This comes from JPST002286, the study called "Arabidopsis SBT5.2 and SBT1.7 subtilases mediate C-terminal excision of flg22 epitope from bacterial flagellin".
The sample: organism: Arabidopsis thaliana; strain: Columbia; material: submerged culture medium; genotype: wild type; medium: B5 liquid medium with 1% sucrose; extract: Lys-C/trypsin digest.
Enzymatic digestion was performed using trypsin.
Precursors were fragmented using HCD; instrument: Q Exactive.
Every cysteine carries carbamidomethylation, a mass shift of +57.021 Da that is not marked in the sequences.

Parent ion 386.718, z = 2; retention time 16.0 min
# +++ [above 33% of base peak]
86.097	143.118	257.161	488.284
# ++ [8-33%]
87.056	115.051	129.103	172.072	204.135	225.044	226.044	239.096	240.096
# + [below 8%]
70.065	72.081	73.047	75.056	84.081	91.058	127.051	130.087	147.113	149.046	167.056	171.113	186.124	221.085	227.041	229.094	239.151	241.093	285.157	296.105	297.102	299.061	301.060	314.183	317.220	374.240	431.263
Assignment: GGGIGGGIGK (0.99)
Modified residues: none; Bonds covered: 8 of 9; Order taken from the database: none
Fragment annotation: 84.081: K-NH3 immonium, 86.097: L/I immonium, 87.056: a2, 115.051: b2, 129.103: y1-H2O, 130.087: y1-NH3, 143.118: int(GI-CO), 147.113: y1, 171.113: int(GI), 172.072: b3, 186.124: y2-H2O, 204.135: y2, 257.161: a4, 285.157: b4, 317.220: y3, 374.240: y4, 431.263: y5, 488.284: y6